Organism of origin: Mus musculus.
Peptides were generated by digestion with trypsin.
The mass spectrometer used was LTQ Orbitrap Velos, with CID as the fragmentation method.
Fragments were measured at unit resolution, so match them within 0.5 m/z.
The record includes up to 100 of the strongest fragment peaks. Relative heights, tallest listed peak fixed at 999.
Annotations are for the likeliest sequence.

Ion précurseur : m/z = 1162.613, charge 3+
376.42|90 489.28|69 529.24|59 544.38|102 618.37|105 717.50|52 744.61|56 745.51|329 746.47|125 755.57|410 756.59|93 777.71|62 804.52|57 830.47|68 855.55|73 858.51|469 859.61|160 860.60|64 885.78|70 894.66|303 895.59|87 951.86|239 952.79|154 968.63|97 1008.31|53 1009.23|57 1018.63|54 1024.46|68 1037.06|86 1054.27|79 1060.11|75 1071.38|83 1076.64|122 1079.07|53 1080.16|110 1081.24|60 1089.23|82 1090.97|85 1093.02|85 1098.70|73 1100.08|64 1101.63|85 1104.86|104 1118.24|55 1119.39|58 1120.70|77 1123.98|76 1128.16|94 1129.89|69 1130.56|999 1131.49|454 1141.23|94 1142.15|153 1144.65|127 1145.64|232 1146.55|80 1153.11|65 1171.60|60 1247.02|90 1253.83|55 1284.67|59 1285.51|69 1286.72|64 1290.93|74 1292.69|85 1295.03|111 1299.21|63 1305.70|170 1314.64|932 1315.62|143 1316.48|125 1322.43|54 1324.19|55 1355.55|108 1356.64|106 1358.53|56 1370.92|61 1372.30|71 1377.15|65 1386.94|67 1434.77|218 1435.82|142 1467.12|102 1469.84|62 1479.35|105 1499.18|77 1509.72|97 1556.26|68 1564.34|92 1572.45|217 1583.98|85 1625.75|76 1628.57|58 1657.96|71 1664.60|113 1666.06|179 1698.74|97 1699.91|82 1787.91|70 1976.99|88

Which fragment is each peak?
y1 at 376.42, y2 at 489.28, y3 at 618.37, y10 at 1509.72, y10(2+) at 755.57, y12 at 1787.91, y12(2+) at 894.66, y16(2+) at 1101.63, y20(2+) at 1314.64, y23(2+) at 1479.35, y24(2+) at 1572.45, b2 at 529.24, b4 at 745.51, b5 at 858.51, b8 at 1171.60, b9 at 1284.67, b10 at 1355.55, b12 at 1583.98, b13 at 1698.74, b15 at 1976.99, b18(2+) at 1104.86, b21(2+) at 1377.15, b22(2+) at 1434.77, b23(2+) at 1499.18, y20-18(2+) at 1305.70, a5 at 830.47, y13(2+) or y22-18(3+) at 951.86, b4 isotope at 746.47, b5 isotope at 859.61, b10 isotope at 1356.64, b13 isotope at 1699.91

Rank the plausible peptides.
1. [TMT6plex]-LWSEIPSEIAIDDYDSSGTSK[TMT6plex]DEIK[TMT6plex], probability 99%

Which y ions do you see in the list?
y1, y2, y3, y10, y12, y16, y20, y23 and y24.

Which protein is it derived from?
Inositol 1,4,5-trisphosphate-gated calcium channel ITPR1 (Itpr1, P11881), residues 806 to 830.